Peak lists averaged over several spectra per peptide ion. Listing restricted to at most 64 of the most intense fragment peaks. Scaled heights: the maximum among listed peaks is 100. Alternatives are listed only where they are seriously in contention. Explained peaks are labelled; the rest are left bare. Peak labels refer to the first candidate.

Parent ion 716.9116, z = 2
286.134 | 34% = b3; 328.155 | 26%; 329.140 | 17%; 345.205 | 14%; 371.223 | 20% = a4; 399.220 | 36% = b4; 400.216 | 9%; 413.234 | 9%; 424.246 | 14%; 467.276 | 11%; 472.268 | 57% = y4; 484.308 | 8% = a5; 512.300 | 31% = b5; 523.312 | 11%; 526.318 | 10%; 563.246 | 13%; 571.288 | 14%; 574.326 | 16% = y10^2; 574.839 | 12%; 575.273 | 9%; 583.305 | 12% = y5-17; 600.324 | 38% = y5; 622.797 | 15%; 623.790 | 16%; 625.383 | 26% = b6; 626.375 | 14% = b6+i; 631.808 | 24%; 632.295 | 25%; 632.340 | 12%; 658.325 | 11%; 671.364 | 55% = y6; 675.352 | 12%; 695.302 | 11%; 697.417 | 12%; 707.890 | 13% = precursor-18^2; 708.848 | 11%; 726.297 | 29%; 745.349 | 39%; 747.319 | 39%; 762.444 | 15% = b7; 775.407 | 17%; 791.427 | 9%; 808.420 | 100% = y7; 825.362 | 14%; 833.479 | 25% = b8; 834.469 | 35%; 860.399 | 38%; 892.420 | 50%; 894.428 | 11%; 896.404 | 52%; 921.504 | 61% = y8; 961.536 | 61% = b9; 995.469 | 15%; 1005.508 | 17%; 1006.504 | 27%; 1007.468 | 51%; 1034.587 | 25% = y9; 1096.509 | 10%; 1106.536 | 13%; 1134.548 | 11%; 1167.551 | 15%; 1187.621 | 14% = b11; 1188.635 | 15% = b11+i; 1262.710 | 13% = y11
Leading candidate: AVDLLLHAQPEVK
Confidence: 99%
Order taken from the database: A1-V2, P10-E11, V12-K13

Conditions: Species: Zea mays. Fragmentation type: CID.